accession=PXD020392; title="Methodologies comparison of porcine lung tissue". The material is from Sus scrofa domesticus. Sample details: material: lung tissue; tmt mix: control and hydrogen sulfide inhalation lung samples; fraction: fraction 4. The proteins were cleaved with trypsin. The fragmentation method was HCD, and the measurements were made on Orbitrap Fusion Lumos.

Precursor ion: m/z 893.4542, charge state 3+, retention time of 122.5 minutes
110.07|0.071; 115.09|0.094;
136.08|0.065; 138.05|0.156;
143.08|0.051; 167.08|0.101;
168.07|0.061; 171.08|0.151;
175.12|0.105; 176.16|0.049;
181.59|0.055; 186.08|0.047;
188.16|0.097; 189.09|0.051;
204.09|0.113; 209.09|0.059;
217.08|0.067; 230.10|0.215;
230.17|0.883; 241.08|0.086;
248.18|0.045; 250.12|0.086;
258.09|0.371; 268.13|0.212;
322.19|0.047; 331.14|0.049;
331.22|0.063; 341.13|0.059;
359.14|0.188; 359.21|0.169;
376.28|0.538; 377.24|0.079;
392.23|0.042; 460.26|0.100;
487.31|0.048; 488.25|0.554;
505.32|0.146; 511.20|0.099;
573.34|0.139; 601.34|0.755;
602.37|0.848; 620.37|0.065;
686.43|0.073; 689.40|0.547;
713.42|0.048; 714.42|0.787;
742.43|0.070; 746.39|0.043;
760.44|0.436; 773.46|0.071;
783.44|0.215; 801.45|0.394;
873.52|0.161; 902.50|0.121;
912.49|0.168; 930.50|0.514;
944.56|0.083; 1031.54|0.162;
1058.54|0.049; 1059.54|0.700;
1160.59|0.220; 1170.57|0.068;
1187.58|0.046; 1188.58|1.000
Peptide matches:
  (tmt)-EELLSEEEPC(cam)TSTAIASPEK(tmt): confident, 99%
Mods: a TMT 6/10/11-plex tag on the N-terminus, carbamidomethylation on C10 and a TMT 6/10/11-plex tag on K20 | Backbone bonds with an ion: 15 of 19 | Measured neutral mass: 2677.341 Da
Peak identities:
110.07|0.071 [?]; 115.09|0.094 [?];
136.08|0.065 [?]; 138.05|0.156 [?];
143.08|0.051 [?]; 167.08|0.101 [?];
168.07|0.061 [?]; 171.08|0.151 [internal TS-H2O];
175.12|0.105 [?]; 176.16|0.049 [?];
181.59|0.055 [?]; 186.08|0.047 [?];
188.16|0.097 [?]; 189.09|0.051 [internal TS];
204.09|0.113 [?]; 209.09|0.059 [?];
217.08|0.067 [internal SE]; 230.10|0.215 [internal PC(cam)-CO];
230.17|0.883 [intact tag]; 241.08|0.086 [?];
248.18|0.045 [?]; 250.12|0.086 [?];
258.09|0.371 [internal PC(cam)]; 268.13|0.212 [?];
322.19|0.047 [?]; 331.14|0.049 [?];
331.22|0.063 [a_1]; 341.13|0.059 [internal PC(cam)T-H2O];
359.14|0.188 [internal PC(cam)T]; 359.21|0.169 [b_1];
376.28|0.538 [y_1]; 377.24|0.079 [?];
392.23|0.042 [?]; 460.26|0.100 [a_2];
487.31|0.048 [y_2-H2O]; 488.25|0.554 [b_2];
505.32|0.146 [y_2]; 511.20|0.099 [?];
573.34|0.139 [a_3]; 601.34|0.755 [b_3];
602.37|0.848 [y_3]; 620.37|0.065 [?];
686.43|0.073 [a_4]; 689.40|0.547 [y_4];
713.42|0.048 [?]; 714.42|0.787 [b_4];
742.43|0.070 [y_5-H2O]; 746.39|0.043 [?];
760.44|0.436 [y_5]; 773.46|0.071 [a_5];
783.44|0.215 [b_5-H2O]; 801.45|0.394 [b_5];
873.52|0.161 [y_6]; 902.50|0.121 [a_6];
912.49|0.168 [b_6-H2O]; 930.50|0.514 [b_6];
944.56|0.083 [y_7]; 1031.54|0.162 [a_7];
1058.54|0.049 [?]; 1059.54|0.700 [b_7];
1160.59|0.220 [a_8]; 1170.57|0.068 [b_8-H2O];
1187.58|0.046 [?]; 1188.58|1.000 [b_8]